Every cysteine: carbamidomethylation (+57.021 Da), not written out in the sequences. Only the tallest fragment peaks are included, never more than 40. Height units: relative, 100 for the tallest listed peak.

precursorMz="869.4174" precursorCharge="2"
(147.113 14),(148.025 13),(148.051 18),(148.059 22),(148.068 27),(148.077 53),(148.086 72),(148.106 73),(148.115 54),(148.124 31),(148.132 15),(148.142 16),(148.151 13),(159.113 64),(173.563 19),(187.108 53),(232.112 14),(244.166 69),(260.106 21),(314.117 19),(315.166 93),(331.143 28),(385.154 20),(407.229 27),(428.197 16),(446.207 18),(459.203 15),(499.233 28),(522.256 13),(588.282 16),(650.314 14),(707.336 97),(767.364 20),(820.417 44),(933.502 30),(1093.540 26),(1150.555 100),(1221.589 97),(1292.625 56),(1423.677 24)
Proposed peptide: SVQMAAGCIIGQDYPK (secure)
Modifications: only the fixed ones; Theoretical neutral mass: 1736.8226 Da; Error: -1.3 ppm; Matched intensity: 67%; Backbone bonds with an ion: 14 of 15; Neutral mass: 1736.820 Da; Residues whose order the peaks leave open: S1-V2
Fragment matches: 147.113 [y1]; 159.113 [a2]; 187.108 [b2]; 232.112 [QM-CO internal]; 244.166 [y2]; 260.106 [QM internal]; 315.166 [b3]; 331.143 [QMA internal]; 407.229 [y3]; 428.197 [b4-H2O]; 446.207 [b4]; 499.233 [b5-H2O]; 522.256 [y4]; 588.282 [b6]; 650.314 [y5]; 707.336 [y6]; 767.364 [y14-H2O²⁺]; 820.417 [y7]; 933.502 [y8]; 1093.540 [y9]; 1150.555 [y10]; 1221.589 [y11]; 1292.625 [y12]; 1423.677 [y13]

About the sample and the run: Enzymatic digestion was performed using trypsin. Instrument of acquisition: Orbitrap Fusion.